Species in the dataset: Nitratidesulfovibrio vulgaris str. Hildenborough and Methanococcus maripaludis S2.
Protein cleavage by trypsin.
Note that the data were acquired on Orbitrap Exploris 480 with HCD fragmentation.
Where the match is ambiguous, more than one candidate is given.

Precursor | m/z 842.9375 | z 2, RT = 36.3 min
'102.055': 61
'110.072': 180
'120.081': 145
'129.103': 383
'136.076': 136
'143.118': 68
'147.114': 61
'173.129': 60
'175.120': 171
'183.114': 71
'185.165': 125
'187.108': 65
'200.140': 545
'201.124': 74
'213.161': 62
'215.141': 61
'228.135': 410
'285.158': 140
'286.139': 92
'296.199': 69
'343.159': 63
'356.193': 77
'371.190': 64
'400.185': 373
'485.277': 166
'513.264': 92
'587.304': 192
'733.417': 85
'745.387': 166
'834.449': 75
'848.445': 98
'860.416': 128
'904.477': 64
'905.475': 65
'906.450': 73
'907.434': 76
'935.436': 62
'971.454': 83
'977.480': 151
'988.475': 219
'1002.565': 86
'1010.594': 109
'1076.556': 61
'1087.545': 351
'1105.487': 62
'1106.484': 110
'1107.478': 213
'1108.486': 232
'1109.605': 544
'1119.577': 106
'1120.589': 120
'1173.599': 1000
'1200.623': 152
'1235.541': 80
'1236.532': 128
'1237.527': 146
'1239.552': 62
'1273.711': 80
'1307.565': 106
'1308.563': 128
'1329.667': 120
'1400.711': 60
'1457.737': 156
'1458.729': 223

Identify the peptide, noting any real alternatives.
* NLGAEIVQDGLRIDGD [0.99]

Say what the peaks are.
immonium E 102.055, a2 200.140, b2 228.135, b3 285.158, int(DGL) 286.139, b4 356.193, int(VQDG) 400.185, y7 745.387, y8 860.416, y9-NH3 971.454, y9 988.475, y10 1087.545, y11 1200.623, y12 1329.667, y13 1400.711, y14 1457.737, y14 iso1 1458.729